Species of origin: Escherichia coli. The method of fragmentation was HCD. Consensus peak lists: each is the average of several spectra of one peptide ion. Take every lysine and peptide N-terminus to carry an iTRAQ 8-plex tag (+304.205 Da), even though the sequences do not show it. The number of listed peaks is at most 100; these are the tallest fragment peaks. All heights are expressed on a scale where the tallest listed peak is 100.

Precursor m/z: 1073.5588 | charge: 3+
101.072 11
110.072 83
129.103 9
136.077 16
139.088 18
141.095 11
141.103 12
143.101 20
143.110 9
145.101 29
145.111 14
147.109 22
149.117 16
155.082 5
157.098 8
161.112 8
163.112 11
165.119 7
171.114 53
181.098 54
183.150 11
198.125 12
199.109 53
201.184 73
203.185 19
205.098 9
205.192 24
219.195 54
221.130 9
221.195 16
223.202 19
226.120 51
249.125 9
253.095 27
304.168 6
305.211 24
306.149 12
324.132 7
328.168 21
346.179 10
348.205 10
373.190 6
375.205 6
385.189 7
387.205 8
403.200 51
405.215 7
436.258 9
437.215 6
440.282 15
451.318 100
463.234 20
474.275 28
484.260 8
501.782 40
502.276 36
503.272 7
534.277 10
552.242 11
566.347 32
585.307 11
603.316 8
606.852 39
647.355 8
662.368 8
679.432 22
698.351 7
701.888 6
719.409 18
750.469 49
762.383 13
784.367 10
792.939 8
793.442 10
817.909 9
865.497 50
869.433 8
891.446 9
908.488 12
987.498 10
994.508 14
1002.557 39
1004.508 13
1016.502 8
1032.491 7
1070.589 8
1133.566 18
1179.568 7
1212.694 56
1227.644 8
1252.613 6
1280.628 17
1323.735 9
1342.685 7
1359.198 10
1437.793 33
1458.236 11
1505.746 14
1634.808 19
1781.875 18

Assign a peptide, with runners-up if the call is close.
PTFGVTYTGNYEFPQPLHDALDK, confident

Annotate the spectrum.
101.072 = Q immonium, 110.072 = H immonium, 136.077 = Y immonium, 304.168 = FGV internal, 305.211 = whole tag, 306.149 = TFG internal, 324.132 = HDA internal, 348.205 = PLH internal, 373.190 = FPQ internal, 405.215 = TFGV internal, 436.258 = PQPL internal, 437.215 = LHDA internal, 451.318 = y1, 463.234 = PLHD internal, 501.782 = y6++, 502.276 = y6++ M+1, 534.277 = PLHDA internal, 566.347 = y2, 606.852 = y8++, 647.355 = PLHDAL internal, 662.368 = y9-NH3++, 679.432 = y3, 719.409 = y10++, 750.469 = y4, 792.939 = y11++, 793.442 = y11++ M+1, 865.497 = y5, 987.498 = y14-NH3++, 1002.557 = y6, 1070.589 = b7, 1212.694 = y8, 1323.735 = y9-NH3, 1634.808 = b12, 1781.875 = b13

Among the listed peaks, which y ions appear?
y1, y2, y3, y4, y5, y6, y8, y10 and y11.

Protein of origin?
Glutamate decarboxylase alpha (gadA, P69908), residues 207 to 229; the same sequence is also encoded elsewhere (other genes: 1).